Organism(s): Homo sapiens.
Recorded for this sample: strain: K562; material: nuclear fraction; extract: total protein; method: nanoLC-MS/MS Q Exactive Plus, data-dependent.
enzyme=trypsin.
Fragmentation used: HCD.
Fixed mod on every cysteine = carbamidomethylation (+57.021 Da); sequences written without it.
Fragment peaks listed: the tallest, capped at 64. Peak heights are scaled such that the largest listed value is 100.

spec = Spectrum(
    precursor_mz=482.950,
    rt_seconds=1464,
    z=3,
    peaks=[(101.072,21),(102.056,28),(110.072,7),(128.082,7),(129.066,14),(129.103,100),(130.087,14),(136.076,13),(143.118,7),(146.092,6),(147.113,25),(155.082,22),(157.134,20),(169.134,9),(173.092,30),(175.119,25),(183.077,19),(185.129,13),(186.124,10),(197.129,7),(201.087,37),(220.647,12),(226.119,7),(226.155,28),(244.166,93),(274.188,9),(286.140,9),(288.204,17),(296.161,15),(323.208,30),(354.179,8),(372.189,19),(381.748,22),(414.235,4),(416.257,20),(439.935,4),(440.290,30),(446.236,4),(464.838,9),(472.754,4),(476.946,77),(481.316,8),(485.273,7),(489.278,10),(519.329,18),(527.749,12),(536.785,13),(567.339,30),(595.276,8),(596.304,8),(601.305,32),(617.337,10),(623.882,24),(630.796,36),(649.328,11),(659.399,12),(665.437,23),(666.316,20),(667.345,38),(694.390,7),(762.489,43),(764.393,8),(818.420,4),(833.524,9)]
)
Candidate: EALGDKAPPKPVPK
Estimated confidence: 99%
Could also be: -
PTMs: none; Molecular formula: C66H111N17O19; Cleavages seen: 10 of 13; Observed mass: 1445.828 Da; Stretches of unproven order: G4-D5, P9-K10, P11-V12
Annotation: a1 at 102.06; y1-H2O at 129.10; y1-NH3 at 130.09; y1 at 147.11; internal-AL-CO at 157.13; internal-PV-CO at 169.13; a2 at 173.09; b2-H2O at 183.08; internal-AL at 185.13; internal-PV at 197.13; b2 at 201.09; y4++ at 220.65; y2-H2O at 226.16; y2 at 244.17; internal-LGD at 286.14; b3-H2O at 296.16; internal-PPK at 323.21; internal-GDKA at 372.19; y7++ at 381.75; internal-LGDK at 414.24; y12+++ at 416.26; y13+++ at 439.94; y4 at 440.29; parent-H2O+++ at 476.95; y9++ at 481.32; internal-PPKPV at 519.33; y11++ at 567.34; b6-H2O at 596.30; y12++ at 623.88; y13++ at 659.40; y6 at 665.44; b7-H2O at 667.35; y7 at 762.49; b8-H2O at 764.39; y8 at 833.52